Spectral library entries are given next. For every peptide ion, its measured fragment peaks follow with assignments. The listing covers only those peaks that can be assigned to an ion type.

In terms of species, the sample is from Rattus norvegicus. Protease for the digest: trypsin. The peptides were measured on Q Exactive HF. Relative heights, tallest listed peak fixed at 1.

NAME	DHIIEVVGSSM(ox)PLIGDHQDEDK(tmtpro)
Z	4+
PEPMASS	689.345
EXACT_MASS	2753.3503
110.071/0.19 (imm. H)
183.149/0.16 (int. PL-CO)
211.144/0.11 (int. PL)
225.098/0.04 (a2)
253.093/0.41 (b2)
305.214/0.06 (cleaved tag)
310.115/0.03 (int. GDH)
366.177/0.33 (b3)
451.320/0.20 (y1)
479.261/0.14 (b4)
496.277/0.05 (int. PLIGD)
566.347/0.12 (y2)
608.304/0.45 (b5)
633.337/0.05 (int. PLIGDH)
679.378/0.05 (a6)
695.390/0.13 (y3)
707.373/0.75 (b6)
806.441/0.31 (b7)
810.417/0.25 (y4)
863.463/0.17 (b8)
921.452/0.05 (y5-NH3)
932.484/0.07 (b9-H2O)
938.475/0.15 (y5)
950.497/0.04 (b9)
1019.517/0.09 (b10-H2O)
1075.534/0.23 (y6)
1190.560/0.06 (y7)
1229.563/0.05 (y8-H2O)
1247.583/0.32 (y8)
1342.650/0.07 (y9-H2O)
1360.667/0.39 (y9)
1473.751/0.17 (y10)
1552.787/0.12 (y11-H2O)
1570.804/1.00 (y11)
1653.839/0.04 (y12-CH4SO)
1884.926/0.04 (y15-CH4SO)
2325.188/0.03 (y19-CH4SO)
Estimated confidence: probable
Other candidates: DHIIEVVGSSMP(ox)LIGDHQDEDK(tmtpro) (unlikely)

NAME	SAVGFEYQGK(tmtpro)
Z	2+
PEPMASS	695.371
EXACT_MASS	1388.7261
120.081/0.31 (imm. F)
136.076/0.14 (imm. Y)
157.097/0.03 (int. VG)
159.076/0.16 (b2)
177.102/0.23 (int. GF-CO)
205.097/0.19 (int. GF)
240.134/0.04 (b3-H2O)
249.123/0.04 (int. FE-CO)
258.144/0.10 (b3)
277.118/0.13 (int. FE)
292.129/0.08 (int. YQ)
297.156/0.09 (b4-H2O)
304.166/0.05 (int. VGF)
305.214/0.08 (cleaved tag)
315.166/0.13 (b4)
334.140/0.15 (int. GFE)
433.208/0.06 (int. VGFE)
434.239/0.05 (a5)
444.226/0.03 (b5-H2O)
451.320/0.23 (y1)
462.234/0.03 (b5)
497.203/0.03 (int. GFEY)
508.341/1.00 (y2)
573.267/0.04 (b6-H2O)
591.278/0.03 (b6)
618.390/0.06 (y3-H2O)
619.373/0.29 (y3-NH3)
636.400/0.49 (y3)
782.436/0.03 (y4-NH3)
799.463/0.60 (y4)
910.495/0.09 (y5-H2O)
911.482/0.03 (y5-NH3)
928.505/0.29 (y5)
1075.575/0.06 (y6)
1132.596/0.12 (y7)
Estimated confidence: confident